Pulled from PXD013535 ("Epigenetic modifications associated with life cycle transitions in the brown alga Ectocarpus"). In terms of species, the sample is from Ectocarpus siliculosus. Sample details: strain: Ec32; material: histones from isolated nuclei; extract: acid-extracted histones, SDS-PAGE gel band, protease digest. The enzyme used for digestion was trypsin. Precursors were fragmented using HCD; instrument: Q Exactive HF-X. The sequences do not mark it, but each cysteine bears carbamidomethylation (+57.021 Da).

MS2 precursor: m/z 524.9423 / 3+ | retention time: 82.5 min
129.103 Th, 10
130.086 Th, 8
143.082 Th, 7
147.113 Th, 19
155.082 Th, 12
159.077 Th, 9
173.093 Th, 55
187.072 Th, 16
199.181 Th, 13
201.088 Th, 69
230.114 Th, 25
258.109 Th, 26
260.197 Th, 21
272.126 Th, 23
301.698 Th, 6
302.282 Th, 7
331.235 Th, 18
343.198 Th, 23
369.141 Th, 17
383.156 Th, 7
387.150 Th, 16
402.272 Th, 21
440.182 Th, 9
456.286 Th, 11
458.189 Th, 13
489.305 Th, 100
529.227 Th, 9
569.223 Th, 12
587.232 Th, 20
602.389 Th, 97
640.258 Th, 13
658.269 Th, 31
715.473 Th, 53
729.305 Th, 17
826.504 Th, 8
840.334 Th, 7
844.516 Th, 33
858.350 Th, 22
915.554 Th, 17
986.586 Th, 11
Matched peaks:
- 147.113: y1
- 260.197: y2
- 331.235: y3
- 402.272: y4
- 489.305: y5
- 602.389: y6
- 301.698: y6^2+
- 715.473: y7
- 844.516: y8
- 915.554: y9
- 986.586: y10
- 201.088: b2
- 258.109: b3
- 387.150: b4
- 458.189: b5
- 587.232: b6
- 658.269: b7
- 729.305: b8
- 858.350: b9
- 129.103: y1-H2O
- 130.086: y1-NH3
- 826.504: y8-H2O
- 369.141: b4-H2O
- 440.182: b5-H2O
- 569.223: b6-H2O
- 640.258: b7-H2O
- 840.334: b9-H2O
- 173.093: a2
- 230.114: a3
- 143.082: internal AA
- 159.077: internal SA
- 187.072: internal EG
- 272.126: internal AEA
- 343.198: internal ISAA
Interpretation: AEGEAEAAELISAALK - 99%
PTMs: none
Chemical formula: C67H113N17O26
Explained intensity: 94%
From protein: Prohibitin (Phb1, D7FVV6)
Residues: 213-228
Stretches of unproven order: A1-E2